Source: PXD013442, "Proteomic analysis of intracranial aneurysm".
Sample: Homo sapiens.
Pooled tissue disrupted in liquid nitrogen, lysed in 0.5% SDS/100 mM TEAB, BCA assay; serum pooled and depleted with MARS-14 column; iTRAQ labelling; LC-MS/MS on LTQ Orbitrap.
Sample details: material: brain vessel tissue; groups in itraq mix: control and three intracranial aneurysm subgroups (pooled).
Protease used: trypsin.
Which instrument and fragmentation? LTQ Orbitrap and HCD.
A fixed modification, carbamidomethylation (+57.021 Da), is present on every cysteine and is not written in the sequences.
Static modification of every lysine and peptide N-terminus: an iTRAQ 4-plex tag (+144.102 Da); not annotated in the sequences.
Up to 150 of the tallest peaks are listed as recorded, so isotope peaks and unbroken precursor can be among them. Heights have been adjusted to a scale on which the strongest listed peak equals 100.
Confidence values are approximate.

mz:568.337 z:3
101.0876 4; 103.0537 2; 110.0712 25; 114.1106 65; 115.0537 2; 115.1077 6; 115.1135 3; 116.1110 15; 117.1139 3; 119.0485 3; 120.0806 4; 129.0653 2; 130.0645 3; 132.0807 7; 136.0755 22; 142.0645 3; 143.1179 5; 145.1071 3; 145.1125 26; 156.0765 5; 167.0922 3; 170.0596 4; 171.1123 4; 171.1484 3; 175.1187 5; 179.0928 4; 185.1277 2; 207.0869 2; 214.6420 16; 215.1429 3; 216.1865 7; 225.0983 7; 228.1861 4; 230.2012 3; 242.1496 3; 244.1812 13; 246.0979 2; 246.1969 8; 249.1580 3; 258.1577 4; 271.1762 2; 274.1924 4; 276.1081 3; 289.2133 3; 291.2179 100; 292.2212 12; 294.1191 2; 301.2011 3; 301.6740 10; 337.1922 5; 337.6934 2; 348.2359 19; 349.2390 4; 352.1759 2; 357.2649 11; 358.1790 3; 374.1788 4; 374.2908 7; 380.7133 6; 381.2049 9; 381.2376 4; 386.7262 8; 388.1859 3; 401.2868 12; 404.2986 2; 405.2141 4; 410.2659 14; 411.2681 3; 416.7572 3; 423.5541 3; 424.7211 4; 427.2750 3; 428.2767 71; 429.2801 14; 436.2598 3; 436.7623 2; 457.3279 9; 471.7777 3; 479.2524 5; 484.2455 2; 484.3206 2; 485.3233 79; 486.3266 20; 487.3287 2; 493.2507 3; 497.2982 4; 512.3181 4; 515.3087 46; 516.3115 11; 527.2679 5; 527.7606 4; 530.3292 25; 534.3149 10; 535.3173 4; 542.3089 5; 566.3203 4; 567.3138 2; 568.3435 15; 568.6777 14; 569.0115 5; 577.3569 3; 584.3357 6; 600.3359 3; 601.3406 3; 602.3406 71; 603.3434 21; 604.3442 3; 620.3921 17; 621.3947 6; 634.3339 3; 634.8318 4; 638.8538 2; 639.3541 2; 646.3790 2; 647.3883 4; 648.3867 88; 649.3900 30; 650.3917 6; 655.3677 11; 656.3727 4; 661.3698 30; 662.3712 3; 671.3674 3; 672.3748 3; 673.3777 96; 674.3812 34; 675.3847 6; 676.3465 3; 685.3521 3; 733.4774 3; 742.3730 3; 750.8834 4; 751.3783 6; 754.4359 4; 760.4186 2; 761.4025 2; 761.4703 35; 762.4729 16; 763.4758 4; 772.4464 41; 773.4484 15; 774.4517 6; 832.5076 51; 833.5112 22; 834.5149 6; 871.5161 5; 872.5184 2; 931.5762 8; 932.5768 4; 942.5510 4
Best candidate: VIQYLAVVASSHK
Posterior probability: 0.90
Mods: only the fixed ones
Calculated mass: 1702.0021 Da
Intensity explained: 78%
Cleavages seen: 12 of 12
Source protein: Myosin-11 (MYH11, P35749)
Residues: 191-203
Species: Homo sapiens
Stretches of unproven order: none
Annotated peaks: immonium H (110.0712) | reporter (114.1106) | reporter (115.1077) | reporter (115.1135) | reporter (116.1110) | reporter (117.1139) | immonium Y (136.0755) | int AV-CO (143.1179) | int AV (171.1123) | int LA (185.1277) | int SH-H2O (207.0869) | y2^2 (214.6420) | y2^2 iso1 (215.1429) | a1 (216.1865) | int SH (225.0983) | int IQ (242.1496) | b1 (244.1812) | y3^2 (258.1577) | y1-NH3 (274.1924) | y1 (291.2179) | y1 iso1 (292.2212) | y4^2 (301.6740) | y5^2 (337.1922) | y5^2 iso1 (337.6934) | b2 (357.2649) | y6^2 (386.7262) | int IQY (405.2141) | y2-H2O (410.2659) | y2-H2O iso1 (411.2681) | y2 (428.2767) | y2 iso1 (429.2801) | y7^2 (436.2598) | y7^2 iso1 (436.7623) | a3 (457.3279) | y8^2 (471.7777) | b3 (485.3233) | b3 iso1 (486.3266) | b3 iso2 (487.3287) | y3-H2O (497.2982) | y3 (515.3087) | y3 iso1 (516.3115) | prec^3 (568.3435) | prec^3 iso1 (568.6777) | prec^3 iso2 (569.0115) | y4-H2O (584.3357) | y10-NH3^2 (601.3406) | y4 (602.3406) | y4 iso1 (603.3434) | y4 iso2 (604.3442) | a4 (620.3921) | a4 iso1 (621.3947) | b4 (648.3867) | b4 iso1 (649.3900) | b4 iso2 (650.3917) | y5-H2O (655.3677) | y5-H2O iso1 (656.3727) | y5 (673.3777) | y5 iso1 (674.3812) | y5 iso2 (675.3847) | a5 (733.4774) | y6-H2O (754.4359) | b5 (761.4703) | b5 iso1 (762.4729) | b5 iso2 (763.4758) | y6 (772.4464) | y6 iso1 (773.4484) | y6 iso2 (774.4517) | b6 (832.5076) | b6 iso1 (833.5112) | b6 iso2 (834.5149) | y7 (871.5161) | y7 iso1 (872.5184) | b7 (931.5762) | b7 iso1 (932.5768) | y8 (942.5510)